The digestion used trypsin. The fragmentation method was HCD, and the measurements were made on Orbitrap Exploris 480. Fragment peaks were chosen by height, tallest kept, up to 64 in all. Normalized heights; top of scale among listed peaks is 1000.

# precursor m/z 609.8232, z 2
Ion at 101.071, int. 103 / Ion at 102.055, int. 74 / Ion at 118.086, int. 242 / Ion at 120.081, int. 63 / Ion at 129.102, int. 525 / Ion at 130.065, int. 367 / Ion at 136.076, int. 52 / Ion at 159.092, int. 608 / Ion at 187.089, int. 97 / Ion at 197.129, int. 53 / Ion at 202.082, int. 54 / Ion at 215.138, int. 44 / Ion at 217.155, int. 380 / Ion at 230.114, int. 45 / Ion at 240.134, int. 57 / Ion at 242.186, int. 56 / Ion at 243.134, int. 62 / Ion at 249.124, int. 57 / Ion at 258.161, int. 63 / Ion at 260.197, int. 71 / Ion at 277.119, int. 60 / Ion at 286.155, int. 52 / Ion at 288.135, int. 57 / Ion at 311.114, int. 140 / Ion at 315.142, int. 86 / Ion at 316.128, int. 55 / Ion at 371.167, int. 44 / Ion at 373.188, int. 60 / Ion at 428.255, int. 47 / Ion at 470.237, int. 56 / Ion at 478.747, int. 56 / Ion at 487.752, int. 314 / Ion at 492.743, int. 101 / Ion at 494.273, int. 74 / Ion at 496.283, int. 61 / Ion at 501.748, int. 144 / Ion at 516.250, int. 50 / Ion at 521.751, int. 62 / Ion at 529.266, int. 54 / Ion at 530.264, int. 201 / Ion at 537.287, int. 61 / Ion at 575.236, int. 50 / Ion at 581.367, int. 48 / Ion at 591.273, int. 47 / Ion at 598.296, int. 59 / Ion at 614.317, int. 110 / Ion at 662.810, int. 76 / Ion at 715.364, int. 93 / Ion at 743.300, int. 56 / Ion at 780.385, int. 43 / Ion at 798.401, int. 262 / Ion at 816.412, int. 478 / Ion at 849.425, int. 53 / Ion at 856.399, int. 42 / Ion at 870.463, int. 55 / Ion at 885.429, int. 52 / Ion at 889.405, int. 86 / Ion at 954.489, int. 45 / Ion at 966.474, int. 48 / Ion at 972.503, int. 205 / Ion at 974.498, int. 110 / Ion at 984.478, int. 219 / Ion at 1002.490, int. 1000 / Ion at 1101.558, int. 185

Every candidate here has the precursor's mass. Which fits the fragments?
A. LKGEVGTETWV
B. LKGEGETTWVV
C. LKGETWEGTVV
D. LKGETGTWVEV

B fits best.

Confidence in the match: high, 99%
Ion assignments: 1002.49 b9, 159.09 W immonium, 816.41 b8, 217.16 y2, 798.40 b8-18, 118.09 y1, 984.48 b9-18, 1101.56 b10, 501.75 b9^2+, 614.32 b6, 974.50 a9, 492.74 b9-18^2+, 715.36 b7, 102.06 E immonium, 258.16 int. WV-28, 288.14 int. TW, 242.19 b2, 286.16 int. WV, 428.26 b4